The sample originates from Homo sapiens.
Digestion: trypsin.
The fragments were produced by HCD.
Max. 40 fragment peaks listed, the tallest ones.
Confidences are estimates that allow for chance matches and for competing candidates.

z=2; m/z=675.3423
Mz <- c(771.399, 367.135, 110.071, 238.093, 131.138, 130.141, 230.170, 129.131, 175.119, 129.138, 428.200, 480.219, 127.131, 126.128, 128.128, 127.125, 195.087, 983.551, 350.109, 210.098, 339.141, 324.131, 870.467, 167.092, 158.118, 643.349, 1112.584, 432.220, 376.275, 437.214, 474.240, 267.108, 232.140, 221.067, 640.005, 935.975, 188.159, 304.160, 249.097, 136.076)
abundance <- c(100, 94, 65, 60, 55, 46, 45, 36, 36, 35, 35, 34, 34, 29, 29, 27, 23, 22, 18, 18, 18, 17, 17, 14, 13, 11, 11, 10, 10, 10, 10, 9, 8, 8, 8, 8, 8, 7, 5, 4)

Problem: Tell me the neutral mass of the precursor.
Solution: The calculation (m/z − 1.00728) × 2 returns 1348.670 Da.

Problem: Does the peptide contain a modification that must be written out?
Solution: Yes, it bears carbamylation on the N-terminus.

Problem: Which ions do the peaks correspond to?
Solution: y1 +R at 175.119 | y2 +E at 304.160 | y3 +Q at 432.220 | y6 +PLE at 771.399 | y7 +V at 870.467 | y8 +L at 983.551 | y9 +E at 1112.584 | b2 +[+43.0058]-GH at 238.093 | b3 +E at 367.135 | b4 +L at 480.219 | a2 at 210.098 | a3 at 339.141 | internal HE-H2O at 249.097 | internal HE at 267.108 | imm. H at 110.071

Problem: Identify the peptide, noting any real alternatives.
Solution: [+43.0058]-GHELVPLEQER
Reliability: 99%

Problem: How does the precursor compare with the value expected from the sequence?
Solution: The mass error is -2.6 ppm, as the calculated m/z is 675.3440.

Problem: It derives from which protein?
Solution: E3 ubiquitin-protein ligase TRIM47 (TRIM47, Q96LD4), residues 211 to 221.

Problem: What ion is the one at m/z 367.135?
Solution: Ion b3 is the peak at m/z 367.135: the first 3 residues (GHE), charge 1+.